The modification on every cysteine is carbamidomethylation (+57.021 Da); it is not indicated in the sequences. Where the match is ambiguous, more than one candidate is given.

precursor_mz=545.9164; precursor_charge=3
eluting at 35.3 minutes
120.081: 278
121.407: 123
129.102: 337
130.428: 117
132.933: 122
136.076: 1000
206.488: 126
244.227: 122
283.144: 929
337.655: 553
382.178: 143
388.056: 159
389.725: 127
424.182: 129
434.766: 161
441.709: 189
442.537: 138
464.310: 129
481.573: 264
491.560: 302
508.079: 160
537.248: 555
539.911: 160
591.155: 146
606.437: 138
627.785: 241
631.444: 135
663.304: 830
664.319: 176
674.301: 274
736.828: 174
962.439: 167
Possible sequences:
1. YFAKEDAHHTCTR (99%)
Modifications: only the fixed ones; Error: +0.9 ppm; Bond coverage: 6 of 12; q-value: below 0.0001; Species: Nematostella vectensis; Stretches of unproven order: K4-D6, A7-H8, T10-R13
Fragment matches: 120.08 -> Imm-F, 136.08 -> Imm-Y, 283.14 -> a2, 337.66 -> y5^2+, 382.18 -> b3, 441.71 -> y7^2+, 442.54 -> y11^3+, 491.56 -> y12^3+, 537.25 -> y4, 539.91 -> prec-18^3+, 627.79 -> y10^2+, 663.30 -> y11^2+, 674.30 -> y5, 736.83 -> y12^2+, 962.44 -> b8

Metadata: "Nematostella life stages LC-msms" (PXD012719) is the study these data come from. Taxon: Nematostella vectensis. Peptides were generated by digestion with trypsin. Measured on Q Exactive (HCD).